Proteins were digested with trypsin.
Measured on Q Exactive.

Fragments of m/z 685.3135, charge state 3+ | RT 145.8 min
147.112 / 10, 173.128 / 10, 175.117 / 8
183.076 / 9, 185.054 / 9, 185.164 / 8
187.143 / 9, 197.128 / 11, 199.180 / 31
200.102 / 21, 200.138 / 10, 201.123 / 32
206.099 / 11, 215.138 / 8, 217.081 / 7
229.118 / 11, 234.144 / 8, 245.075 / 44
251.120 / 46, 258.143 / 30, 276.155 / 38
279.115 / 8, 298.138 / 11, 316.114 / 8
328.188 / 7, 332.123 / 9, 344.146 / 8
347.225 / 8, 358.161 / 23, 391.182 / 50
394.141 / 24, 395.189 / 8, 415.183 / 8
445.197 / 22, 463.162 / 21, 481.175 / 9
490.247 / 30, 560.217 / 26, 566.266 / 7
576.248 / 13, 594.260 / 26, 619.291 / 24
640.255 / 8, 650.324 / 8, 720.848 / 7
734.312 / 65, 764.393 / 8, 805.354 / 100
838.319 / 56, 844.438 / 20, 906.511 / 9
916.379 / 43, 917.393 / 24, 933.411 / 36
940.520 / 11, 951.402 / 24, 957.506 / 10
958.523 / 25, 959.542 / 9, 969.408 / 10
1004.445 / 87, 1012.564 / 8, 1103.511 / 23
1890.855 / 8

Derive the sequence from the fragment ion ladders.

Precursor m/z 685.3135, charge 3+, neutral mass 2052.919 Da.

y-ion series, C-terminus onward, starting at 19.018 (water plus a proton):
y1 147.112: +128.094 = K
y2 276.155: +129.043 = E
y3 391.182: +115.027 = D
y4 490.247: +99.065 = V
y5 619.291: +129.044 = E
y6 734.312: +115.021 = D
y7 805.354: +71.042 = A
y8 933.411: +128.057 = Q
y9 1004.445: +71.034 = A
y10 1103.511: +99.066 = V
Subtracting the last y ion from MH+: 950.41 = residues not identified by this step

b ions: N-terminus first, starting mass one proton (1.007):
b2 279.115: +278.108 = tentatively D + Y, or F + M, order unknown
b3 394.141: +115.026 = D
b4 481.175: +87.034 = S
b5 594.260: +113.085 = L/I
b7 838.319: +244.059 = tentatively D + E, order unknown
b8 951.402: +113.083 = L/I

That gives <gap 278.108>DSL<gap 244.059>LVAQADEVDEK; these steps do not settle the rest. L is written for L/I.

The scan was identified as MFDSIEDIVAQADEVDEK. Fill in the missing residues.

Gap 278.108 -> MF (278.109)
Gap 244.059 -> ED (244.070)
Total: 2052.920 Da calculated, 2052.919 Da from the precursor.

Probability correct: 99%
Annotation: 147.112 is y1, 173.128 is SI-CO internal, 200.102 is AQ internal, 201.123 is SI internal, 217.081 is ED-CO internal, 229.118 is DI internal, 245.075 is ED internal, 251.120 is a2, 258.143 is y2-H2O, 276.155 is y2, 279.115 is b2, 316.114 is ADE internal, 328.188 is DIV internal, 344.146 is DEV internal, 358.161 is IED internal, 391.182 is y3, 394.141 is b3, 415.183 is ADEV internal, 463.162 is b4-H2O, 481.175 is b4, 490.247 is y4, 576.248 is b5-H2O, 594.260 is b5, 619.291 is y5, 734.312 is y6, 805.354 is y7, 838.319 is b7, 916.379 is y8-NH3, 933.411 is y8, 951.402 is b8, 1004.445 is y9, 1103.511 is y10